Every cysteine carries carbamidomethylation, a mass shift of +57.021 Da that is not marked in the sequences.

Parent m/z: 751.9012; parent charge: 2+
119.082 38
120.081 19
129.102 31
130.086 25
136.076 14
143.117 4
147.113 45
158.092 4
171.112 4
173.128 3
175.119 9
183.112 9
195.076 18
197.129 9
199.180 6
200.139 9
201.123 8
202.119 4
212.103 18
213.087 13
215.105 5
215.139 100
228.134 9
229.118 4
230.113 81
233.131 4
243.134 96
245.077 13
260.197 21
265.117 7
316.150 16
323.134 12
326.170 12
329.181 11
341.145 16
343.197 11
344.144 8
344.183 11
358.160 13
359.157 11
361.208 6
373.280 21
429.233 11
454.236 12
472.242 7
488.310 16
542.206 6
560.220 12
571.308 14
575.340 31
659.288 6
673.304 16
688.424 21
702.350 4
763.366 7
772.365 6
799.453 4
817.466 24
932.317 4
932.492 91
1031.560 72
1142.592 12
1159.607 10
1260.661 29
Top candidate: LETQVDELSDLIK [very strong]
Formula: C65H111N15O25
Explained intensity: 78%
Species: Phaeocystis antarctica
Measured neutral mass: 1501.788 Da
Residues the ladder does not order: L1-E2
Identified fragments:
129.102	y1-H2O
130.086	y1-NH3
147.113	y1
173.128	int. LS-CO
183.112	int. LS-H2O
200.139	int. QV-CO
201.123	int. LS
202.119	int. TQ-CO
212.103	int. TQ-H2O
215.105	int. VD
215.139	a2
228.134	int. QV
229.118	int. DL
230.113	int. TQ
243.134	b2
245.077	int. DE
260.197	y2
316.150	int. LSD
326.170	b3-H2O
329.181	int. TQV
341.145	int. ETQ-H2O
344.144	int. VDE
344.183	b3
358.160	int. DEL
359.157	int. ETQ
373.280	y3
429.233	int. LSDL
472.242	b4
488.310	y4
571.308	b5
575.340	y5
688.424	y6
799.453	y7-H2O
817.466	y7
932.492	y8
1031.560	y9
1142.592	y10-NH3
1260.661	y11

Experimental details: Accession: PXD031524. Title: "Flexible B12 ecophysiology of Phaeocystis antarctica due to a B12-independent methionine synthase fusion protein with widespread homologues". The sample analysed here came from Phaeocystis antarctica. Enzyme used for proteolysis: trypsin. What were the spectra measured on? Q Exactive.